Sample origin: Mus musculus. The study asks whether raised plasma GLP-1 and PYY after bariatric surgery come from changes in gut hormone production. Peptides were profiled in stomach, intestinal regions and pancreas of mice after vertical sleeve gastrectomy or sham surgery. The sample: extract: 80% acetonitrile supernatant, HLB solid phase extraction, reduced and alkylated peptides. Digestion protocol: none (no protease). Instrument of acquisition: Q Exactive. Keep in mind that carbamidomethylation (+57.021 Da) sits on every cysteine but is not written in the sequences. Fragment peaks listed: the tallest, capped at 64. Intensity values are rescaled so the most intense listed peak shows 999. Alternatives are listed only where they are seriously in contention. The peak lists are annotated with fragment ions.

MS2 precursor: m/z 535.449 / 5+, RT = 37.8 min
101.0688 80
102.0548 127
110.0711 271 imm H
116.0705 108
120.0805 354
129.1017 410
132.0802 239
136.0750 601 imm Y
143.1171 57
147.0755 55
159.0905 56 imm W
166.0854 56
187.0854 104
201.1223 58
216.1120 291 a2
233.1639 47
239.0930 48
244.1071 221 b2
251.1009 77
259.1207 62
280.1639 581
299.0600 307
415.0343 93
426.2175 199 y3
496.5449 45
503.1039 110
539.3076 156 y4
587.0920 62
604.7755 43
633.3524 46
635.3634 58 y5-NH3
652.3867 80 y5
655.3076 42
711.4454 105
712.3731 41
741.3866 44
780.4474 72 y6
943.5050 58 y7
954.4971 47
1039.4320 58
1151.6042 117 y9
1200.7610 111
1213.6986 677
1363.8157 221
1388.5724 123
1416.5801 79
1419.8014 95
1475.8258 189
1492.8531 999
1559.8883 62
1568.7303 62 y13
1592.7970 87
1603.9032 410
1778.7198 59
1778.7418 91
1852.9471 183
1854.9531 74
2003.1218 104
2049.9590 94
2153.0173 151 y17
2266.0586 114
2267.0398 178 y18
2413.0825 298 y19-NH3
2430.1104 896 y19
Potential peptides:
  GWYNYRHQADACHAYQIIHRN: 0.99
Chemical formula: C118H165N39O32S
Monoisotopic mass: 2672.2204 Da
Matched intensity: 34%
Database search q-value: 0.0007
Organism: Mus musculus
Neutral mass: 2672.209 Da
Stretches of unproven order: G1-W2, Y5-Q8, A9-C12, H13-A14, H19-N21